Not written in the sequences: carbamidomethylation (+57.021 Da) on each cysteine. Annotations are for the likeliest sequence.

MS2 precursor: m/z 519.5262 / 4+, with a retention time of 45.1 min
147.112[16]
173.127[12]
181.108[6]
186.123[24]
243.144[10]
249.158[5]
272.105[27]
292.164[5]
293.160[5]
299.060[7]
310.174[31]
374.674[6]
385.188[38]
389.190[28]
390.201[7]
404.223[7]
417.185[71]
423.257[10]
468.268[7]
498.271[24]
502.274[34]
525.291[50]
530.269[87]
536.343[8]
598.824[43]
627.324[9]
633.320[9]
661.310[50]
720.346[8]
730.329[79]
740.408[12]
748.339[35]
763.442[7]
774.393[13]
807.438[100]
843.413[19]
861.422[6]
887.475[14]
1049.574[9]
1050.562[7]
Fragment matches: -
Likeliest peptide: unidentified
Measured neutral mass: 2074.076 Da

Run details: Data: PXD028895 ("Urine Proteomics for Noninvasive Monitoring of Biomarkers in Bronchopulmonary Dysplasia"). Taxonomy: Homo sapiens. Cleavage enzyme: trypsin. Precursors were fragmented using HCD; instrument: Q Exactive.